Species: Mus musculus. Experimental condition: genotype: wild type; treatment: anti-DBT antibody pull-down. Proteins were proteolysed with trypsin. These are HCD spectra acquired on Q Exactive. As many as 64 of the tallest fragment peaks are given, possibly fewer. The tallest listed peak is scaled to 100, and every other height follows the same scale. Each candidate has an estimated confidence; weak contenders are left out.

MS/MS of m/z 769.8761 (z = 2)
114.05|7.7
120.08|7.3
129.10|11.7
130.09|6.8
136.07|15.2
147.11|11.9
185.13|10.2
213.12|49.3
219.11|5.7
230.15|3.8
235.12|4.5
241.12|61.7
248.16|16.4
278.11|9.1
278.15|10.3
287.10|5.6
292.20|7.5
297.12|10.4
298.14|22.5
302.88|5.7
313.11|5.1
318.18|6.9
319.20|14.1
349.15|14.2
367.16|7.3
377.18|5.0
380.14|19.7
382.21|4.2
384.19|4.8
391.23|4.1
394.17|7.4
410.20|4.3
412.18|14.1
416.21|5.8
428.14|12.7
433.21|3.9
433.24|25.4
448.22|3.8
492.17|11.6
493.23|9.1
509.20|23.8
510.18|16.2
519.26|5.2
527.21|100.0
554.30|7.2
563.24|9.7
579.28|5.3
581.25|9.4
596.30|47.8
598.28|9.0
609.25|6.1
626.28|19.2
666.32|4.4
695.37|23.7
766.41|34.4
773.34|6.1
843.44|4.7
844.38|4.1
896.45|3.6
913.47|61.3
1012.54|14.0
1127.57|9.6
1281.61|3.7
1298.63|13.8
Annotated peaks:
- y1 +K, 147.11
- y2 +T, 248.16
- y3 +A, 319.20
- y4 +N, 433.24
- y5 +Y, 596.30
- y6 +V, 695.37
- y7 +A, 766.41
- y8 +F, 913.47
- y9 +V, 1012.54
- y10 +D, 1127.57
- y12 +GN, 1298.63
- b2 +(+26)-VD, 241.12
- b3 +G, 298.14
- b4 +N, 412.18
- b5 +D, 527.21
- b6 +V, 626.28
- b7 +F, 773.34
- b8 +A, 844.38
- y1-H2O, 129.10
- y1-NH3, 130.09
- y2-H2O, 230.15
- y4-NH3, 416.21
- y5-NH3, 579.28
- y8-NH3, 896.45
- y12-NH3, 1281.61
- b4-H2O, 394.17
- b5-H2O, 509.20
- b5-NH3, 510.18
- b6-NH3, 609.25
- a2, 213.12
- a4, 384.19
- a6, 598.28
- internal FA, 219.11
- internal YN, 278.11
- internal DGN, 287.10
- internal VFA, 318.18
- internal YNA, 349.15
- internal VYN, 377.18
- internal DVFA, 433.21
- internal AVYN, 448.22
- immonium F, 120.08
- immonium Y, 136.07
Shortlist:
- (+26)-VDGNDVFAVYNATK, 0.75